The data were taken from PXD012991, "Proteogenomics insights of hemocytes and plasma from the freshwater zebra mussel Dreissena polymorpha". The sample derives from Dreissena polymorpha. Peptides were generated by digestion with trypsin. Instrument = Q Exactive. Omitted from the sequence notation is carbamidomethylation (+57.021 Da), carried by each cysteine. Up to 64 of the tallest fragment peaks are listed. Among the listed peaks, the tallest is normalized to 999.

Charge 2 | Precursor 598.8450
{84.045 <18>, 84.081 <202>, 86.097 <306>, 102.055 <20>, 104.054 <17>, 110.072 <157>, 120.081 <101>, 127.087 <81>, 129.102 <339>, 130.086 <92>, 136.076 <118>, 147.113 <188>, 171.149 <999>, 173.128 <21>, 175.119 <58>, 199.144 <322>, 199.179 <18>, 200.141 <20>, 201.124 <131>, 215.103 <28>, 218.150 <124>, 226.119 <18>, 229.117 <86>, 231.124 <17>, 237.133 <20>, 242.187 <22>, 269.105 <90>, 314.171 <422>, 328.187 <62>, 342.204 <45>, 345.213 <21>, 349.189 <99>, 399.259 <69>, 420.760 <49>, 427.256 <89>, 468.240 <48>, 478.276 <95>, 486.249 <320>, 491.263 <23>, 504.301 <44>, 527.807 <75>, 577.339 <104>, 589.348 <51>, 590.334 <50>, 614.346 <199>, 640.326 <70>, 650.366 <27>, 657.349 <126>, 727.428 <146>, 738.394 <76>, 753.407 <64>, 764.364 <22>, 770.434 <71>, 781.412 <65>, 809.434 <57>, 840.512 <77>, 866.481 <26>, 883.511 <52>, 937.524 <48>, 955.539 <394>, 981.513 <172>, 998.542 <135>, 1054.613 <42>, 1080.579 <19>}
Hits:
1. VVDLIK[Carbamyl]HMAK, probability 90%
Elemental formula: C53H93N15O14S
Share of listed intensity explained: 71%
Bonds covered: 8 of 9
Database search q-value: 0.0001
Source protein: Glyceraldehyde-3-phosphate dehydrogenase (DPMN_123012, A0A9D4GTI0)
Residues: 324-333
Protein's organism: Dreissena polymorpha
What each peak is: 84.081: Imm-K-NH3, 86.097: Imm-L/I, 104.054: Imm-M, 110.072: Imm-H, 129.102: y1-H2O, 130.086: y1-NH3, 147.113: y1, 171.149: a2, 199.144: b2, 200.141: y2-H2O, 201.124: y2-NH3, 215.103: int VD, 218.150: y2, 229.117: int DL, 269.105: int HM, 314.171: b3, 328.187: int VDL, 342.204: int DLI, 349.189: y3, 399.259: a4, 427.256: b4, 468.240: y4-H2O, 486.249: y4, 491.263: y8-NH3(2+), 590.334: p-NH3(2+), 640.326: y5-NH3, 657.349: y5, 753.407: y6-NH3, 770.434: y6, 866.481: y7-NH3, 883.511: y7, 981.513: y8-NH3, 998.542: y8, 1080.579: y9-NH3